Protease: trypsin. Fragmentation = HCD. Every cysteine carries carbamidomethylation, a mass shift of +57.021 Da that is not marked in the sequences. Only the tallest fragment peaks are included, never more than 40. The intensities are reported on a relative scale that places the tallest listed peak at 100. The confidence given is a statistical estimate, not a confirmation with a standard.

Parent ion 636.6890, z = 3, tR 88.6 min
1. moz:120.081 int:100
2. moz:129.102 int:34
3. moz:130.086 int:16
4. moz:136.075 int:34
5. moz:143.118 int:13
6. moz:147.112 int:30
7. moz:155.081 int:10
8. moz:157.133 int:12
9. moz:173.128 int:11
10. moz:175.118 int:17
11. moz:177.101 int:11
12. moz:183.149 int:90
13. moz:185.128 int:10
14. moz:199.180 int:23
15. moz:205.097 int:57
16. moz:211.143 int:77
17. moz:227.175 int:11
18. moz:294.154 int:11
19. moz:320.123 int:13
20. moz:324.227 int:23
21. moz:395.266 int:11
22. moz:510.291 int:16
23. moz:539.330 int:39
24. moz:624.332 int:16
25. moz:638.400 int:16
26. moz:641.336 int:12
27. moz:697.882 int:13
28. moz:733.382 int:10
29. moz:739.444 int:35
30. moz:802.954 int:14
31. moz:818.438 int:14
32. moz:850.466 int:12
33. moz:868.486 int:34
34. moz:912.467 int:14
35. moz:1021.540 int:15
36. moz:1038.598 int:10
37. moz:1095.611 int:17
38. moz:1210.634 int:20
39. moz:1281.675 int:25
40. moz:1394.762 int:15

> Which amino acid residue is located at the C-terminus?
Residue: lysine (K).

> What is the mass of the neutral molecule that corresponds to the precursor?
1907.045 Da; that is (m/z − 1.00728) times 3.

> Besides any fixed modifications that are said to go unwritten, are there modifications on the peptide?
Yes, report deamidation on Q12.

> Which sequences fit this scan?
FGVPIIADGGIQ[Deamidated]TVGHVVK
Estimated confidence: almost certain

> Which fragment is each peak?
mz,ion
120.08,imm. F
129.10,y1-H2O+
130.09,y1-NH3+
147.11,y1+
157.13,int. IA-CO
173.13,y3++
177.10,a2+
183.15,int. PI-CO
185.13,int. IA
199.18,int. II-CO
205.10,b2+
211.14,int. PI
227.18,int. II
294.15,int. VGH
324.23,int. PII
395.27,int. PIIA
510.29,int. PIIAD
539.33,y5+
638.40,y6+
641.34,y13++
697.88,y14++
739.44,y7+
802.95,y16++
850.47,y8-H2O+
868.49,y8+
1038.60,y10+
1095.61,y11+
1210.63,y12+
1281.68,y13+
1394.76,y14+

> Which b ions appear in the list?
b2.

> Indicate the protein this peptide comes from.
Inosine-5'-monophosphate dehydrogenase 1 (IMPDH1, P20839), residues 357 to 375.